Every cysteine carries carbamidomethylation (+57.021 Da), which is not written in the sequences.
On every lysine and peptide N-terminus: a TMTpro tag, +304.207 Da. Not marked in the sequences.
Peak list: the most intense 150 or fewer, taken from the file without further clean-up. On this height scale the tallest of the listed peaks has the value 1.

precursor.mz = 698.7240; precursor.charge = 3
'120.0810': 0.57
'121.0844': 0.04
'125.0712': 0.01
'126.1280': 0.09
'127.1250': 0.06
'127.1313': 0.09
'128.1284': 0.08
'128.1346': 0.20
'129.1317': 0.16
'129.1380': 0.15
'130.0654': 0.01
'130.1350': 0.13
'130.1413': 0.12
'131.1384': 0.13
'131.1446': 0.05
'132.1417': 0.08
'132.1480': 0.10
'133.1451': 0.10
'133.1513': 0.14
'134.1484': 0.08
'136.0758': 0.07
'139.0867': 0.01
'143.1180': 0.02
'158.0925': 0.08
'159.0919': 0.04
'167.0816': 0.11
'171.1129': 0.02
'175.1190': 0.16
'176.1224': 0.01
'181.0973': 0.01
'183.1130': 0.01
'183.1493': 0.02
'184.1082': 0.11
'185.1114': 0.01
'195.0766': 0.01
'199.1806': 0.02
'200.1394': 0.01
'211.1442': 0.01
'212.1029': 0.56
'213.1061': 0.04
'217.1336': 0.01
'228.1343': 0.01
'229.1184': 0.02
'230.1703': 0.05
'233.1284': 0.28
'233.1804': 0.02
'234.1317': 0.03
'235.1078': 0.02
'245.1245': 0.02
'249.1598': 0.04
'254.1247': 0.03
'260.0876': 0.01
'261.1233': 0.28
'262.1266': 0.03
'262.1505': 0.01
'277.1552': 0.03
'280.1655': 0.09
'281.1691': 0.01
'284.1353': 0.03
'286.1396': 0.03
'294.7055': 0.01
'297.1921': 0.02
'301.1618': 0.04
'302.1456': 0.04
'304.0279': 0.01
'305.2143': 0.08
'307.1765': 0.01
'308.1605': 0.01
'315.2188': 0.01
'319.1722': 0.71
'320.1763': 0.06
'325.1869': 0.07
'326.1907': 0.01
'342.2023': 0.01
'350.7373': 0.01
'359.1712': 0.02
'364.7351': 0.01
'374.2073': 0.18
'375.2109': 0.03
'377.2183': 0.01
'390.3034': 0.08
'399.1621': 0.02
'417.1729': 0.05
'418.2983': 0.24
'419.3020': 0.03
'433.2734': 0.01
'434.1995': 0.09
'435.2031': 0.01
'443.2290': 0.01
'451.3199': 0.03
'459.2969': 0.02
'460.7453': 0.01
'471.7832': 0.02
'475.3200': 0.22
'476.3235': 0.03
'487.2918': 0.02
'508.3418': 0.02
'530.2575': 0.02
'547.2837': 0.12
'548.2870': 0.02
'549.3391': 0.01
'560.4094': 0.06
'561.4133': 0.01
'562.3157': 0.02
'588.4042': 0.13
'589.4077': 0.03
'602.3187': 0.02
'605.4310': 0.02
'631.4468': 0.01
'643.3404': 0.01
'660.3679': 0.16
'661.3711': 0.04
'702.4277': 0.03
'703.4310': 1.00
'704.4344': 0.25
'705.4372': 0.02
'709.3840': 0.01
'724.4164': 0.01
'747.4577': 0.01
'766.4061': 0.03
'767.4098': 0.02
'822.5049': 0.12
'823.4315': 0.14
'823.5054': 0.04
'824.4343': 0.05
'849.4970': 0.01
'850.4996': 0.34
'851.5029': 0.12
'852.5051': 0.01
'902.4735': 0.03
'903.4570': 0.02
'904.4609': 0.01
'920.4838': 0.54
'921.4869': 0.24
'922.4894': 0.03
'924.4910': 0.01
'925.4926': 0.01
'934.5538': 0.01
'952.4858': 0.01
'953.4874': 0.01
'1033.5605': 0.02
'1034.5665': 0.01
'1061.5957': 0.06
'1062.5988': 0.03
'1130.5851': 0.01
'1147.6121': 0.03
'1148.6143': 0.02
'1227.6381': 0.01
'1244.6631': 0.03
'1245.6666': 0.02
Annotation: 120.0810 immonium F, 121.0844 immonium F M+1, 126.1280 reporter ion, 127.1250 reporter ion, 127.1313 reporter ion, 128.1284 reporter ion, 128.1346 reporter ion, 129.1317 reporter ion, 129.1380 reporter ion, 130.1350 reporter ion, 130.1413 reporter ion, 131.1384 reporter ion, 131.1446 reporter ion, 132.1417 reporter ion, 132.1480 reporter ion, 133.1451 reporter ion, 133.1513 reporter ion, 134.1484 reporter ion, 136.0758 immonium Y, 143.1180 GL-CO internal, 158.0925 y(1)-NH3, 171.1129 GL internal, 175.1190 y(1), 176.1224 y(1) M+1, 183.1493 LP-CO internal, 184.1082 PN-CO internal, 185.1114 PN-CO internal M+1, 200.1394 NL-CO internal, 211.1442 LP internal, 212.1029 PN internal, 213.1061 PN internal M+1, 228.1343 NL internal, 229.1184 LD internal, 233.1284 PY-CO internal, 234.1317 PY-CO internal M+1, 245.1245 y(2)-NH3, 249.1598 YL-CO internal, 260.0876 DGS internal, 261.1233 PY internal, 262.1266 PY internal M+1, 262.1505 y(2), 277.1552 YL internal, 286.1396 GLD internal, 301.1618 y(3)-H2O, 302.1456 y(3)-NH3, 305.2143 cleaved tag, 319.1722 y(3), 320.1763 y(3) M+1, 325.1869 PNL internal, 326.1907 PNL internal M+1, 342.2023 LID internal, 359.1712 FPN internal, 374.2073 LPY internal, 375.2109 LPY internal M+1, 390.3034 a(1), 417.1729 y(4)-NH3, 418.2983 b(1), 419.3020 b(1) M+1, 434.1995 y(4), 435.2031 y(4) M+1, 460.7453 y(8)^2, 475.3200 b(2), 476.3235 b(2) M+1, 487.2918 LPYL internal, 530.2575 y(5)-NH3, 547.2837 y(5), 548.2870 y(5) M+1, 560.4094 a(3), 561.4133 a(3) M+1, 588.4042 b(3), 589.4077 b(3) M+1, 602.3187 PYLID internal, 643.3404 y(6)-NH3, 660.3679 y(6), 661.3711 y(6) M+1, 703.4310 b(4), 704.4344 b(4) M+1, 705.4372 b(4) M+2, 822.5049 a(5), 823.4315 y(7), 823.5054 a(5) M+1, 824.4343 y(7) M+1, 850.4996 b(5), 851.5029 b(5) M+1, 852.5051 b(5) M+2, 902.4735 y(8)-H2O, 903.4570 y(8)-NH3, 904.4609 y(8)-NH3 M+1, 920.4838 y(8), 921.4869 y(8) M+1, 922.4894 y(8) M+2, 1033.5605 y(9), 1034.5665 y(9) M+1, 1061.5957 b(7), 1062.5988 b(7) M+1, 1130.5851 y(10)-NH3, 1147.6121 y(10), 1148.6143 y(10) M+1, 1227.6381 y(11)-NH3, 1244.6631 y(11), 1245.6666 y(11) M+1
Proposed sequence: LGLDFPNLPYLIDGSR - firm, 99%
Chemical formula: C91[13C]7H153N21[15N]2O27
Calculated monoisotopic mass: 2093.1482 Da
Precursor error: +0.9 ppm
Matched intensity: 91%
Bonds covered: 15 of 15
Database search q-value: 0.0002
Observed mass: 2093.150 Da

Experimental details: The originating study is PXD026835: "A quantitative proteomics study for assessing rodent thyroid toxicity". In terms of species, the sample is from Rattus norvegicus. Sample details: strain: Wistar (RjHan:WI), male; material: liver; fraction: 1. Proteins were subjected to digestion with trypsin. Measured on Q Exactive HF (HCD).